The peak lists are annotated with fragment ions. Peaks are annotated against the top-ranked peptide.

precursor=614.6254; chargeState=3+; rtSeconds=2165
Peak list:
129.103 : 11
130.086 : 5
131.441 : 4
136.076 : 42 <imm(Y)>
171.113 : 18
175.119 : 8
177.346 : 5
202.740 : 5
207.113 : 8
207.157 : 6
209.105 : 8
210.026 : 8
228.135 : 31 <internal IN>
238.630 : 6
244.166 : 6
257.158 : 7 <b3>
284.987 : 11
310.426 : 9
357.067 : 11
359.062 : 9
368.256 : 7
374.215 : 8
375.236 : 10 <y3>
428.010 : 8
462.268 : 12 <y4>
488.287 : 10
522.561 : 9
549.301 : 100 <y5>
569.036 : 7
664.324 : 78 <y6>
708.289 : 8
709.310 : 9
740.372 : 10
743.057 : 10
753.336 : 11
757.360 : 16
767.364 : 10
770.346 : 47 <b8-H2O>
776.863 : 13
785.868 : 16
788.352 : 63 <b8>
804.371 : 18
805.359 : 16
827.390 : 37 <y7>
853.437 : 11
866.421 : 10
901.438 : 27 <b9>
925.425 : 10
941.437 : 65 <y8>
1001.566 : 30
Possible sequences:
1) KGANQDSSINYDSSSRL, 99%
Chemical formula: C74H120N24O31
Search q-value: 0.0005
Protein: CopG family transcriptional regulator (EC547_02820, A0AB37V0A3)
Position in protein: 65-81
Precursor neutral mass: 1840.854 Da

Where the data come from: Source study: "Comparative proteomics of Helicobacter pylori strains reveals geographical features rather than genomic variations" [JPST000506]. Sample details: organism: Helicobacter pylori. The proteins had been digested by trypsin.